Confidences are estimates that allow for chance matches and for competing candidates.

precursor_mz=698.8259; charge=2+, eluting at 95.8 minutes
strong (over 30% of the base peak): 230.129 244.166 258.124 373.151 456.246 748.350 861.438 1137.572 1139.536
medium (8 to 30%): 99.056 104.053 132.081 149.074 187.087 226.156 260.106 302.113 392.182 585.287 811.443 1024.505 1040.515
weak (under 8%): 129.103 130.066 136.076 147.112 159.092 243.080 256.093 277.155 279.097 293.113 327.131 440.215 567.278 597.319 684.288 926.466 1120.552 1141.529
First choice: AWDYLYEPDPK (almost certain, 99%)
Modified residues: none | Molecular formula: C67H89N13O20 | Calculated monoisotopic mass: 1395.6347 Da | Precursor mass error: +1.8 ppm | Explained intensity: 64% | Bond coverage: 8 of 10 | Precursor neutral mass: 1395.637 Da | Order taken from the database: A1-W2, P8-D9
Peak identities: {"y1-H2O": 129.103, "Y immonium": 136.076, "y1": 147.112, "W immonium": 159.092, "y2-H2O": 226.156, "a2": 230.129, "y2": 244.166, "b2": 258.124, "internal-YL": 277.155, "internal-DY": 279.097, "internal-YE": 293.113, "internal-WD": 302.113, "b3": 373.151, "internal-DYL": 392.182, "y4": 456.246, "y5-H2O": 567.278, "y5": 585.287, "y6": 748.350, "y7": 861.438, "y8": 1024.505, "y9": 1139.536}
Probably mixed in: MQPNDITFFQR [z=2] - b2 260.106, y4 597.319, y6 811.443, y8 1040.515, y9 1137.572

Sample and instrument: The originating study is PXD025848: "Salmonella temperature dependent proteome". The sample is from Salmonella enterica subsp. enterica serovar Typhimurium str. 14028S. The sample: strain: 14028s (NCTC 12023); genotype: wild type; material: whole cell lysate; treatment: growth temperature 20 °C; medium: LB medium. Proteolytic enzyme: trypsin. MS used: Q Exactive.